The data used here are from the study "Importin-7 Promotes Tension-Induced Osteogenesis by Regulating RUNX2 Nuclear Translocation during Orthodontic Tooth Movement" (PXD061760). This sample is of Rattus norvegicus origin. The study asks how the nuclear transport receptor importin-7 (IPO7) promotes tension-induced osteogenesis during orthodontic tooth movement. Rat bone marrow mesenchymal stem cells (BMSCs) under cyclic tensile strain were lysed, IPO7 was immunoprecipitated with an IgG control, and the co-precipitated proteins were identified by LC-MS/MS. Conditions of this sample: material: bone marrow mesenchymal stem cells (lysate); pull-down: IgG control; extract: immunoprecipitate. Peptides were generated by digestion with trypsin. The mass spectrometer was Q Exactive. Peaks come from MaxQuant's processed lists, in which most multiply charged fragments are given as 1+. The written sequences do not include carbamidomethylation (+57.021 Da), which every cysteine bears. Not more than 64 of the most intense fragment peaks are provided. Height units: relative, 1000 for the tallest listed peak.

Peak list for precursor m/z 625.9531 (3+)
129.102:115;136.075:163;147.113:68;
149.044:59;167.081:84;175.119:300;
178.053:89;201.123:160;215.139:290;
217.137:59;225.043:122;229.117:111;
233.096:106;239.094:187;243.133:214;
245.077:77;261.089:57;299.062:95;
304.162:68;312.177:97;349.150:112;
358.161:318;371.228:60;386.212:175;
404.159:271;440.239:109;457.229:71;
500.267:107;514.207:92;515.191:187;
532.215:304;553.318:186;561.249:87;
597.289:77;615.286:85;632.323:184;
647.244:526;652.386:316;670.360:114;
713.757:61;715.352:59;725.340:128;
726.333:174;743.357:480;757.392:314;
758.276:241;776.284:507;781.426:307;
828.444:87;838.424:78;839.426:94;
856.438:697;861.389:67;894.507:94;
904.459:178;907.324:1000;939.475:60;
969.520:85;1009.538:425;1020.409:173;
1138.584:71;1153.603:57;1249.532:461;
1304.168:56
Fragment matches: y1-H2O+ at 129.102, y1+ at 147.113, int. LE-CO at 215.139, int. ME-CO at 233.096, int. LE at 243.133, int. ED at 245.077, int. ME at 261.089, b3+ at 371.228, y3+ at 404.159, b4+ at 500.267, y4-H2O+ at 514.207, y4-NH3+ at 515.191, y4+ at 532.215, b5-H2O+ at 597.289, y5+ at 647.244, b6-H2O+ at 725.340, b6-NH3+ at 726.333, b6+ at 743.357, y6-H2O+ at 758.276, y6+ at 776.284, a7+ at 828.444, b7-H2O+ at 838.424, b7+ at 856.438, y7+ at 907.324, b8+ at 969.520, y8+ at 1020.409
Likeliest peptide: KLEEDQIIMEDQN(-17.03)CK [likely]; alternatively KLEEDQIIMEDQ(-17.03)NCK [unlikely]
Observed mass: 1874.837 Da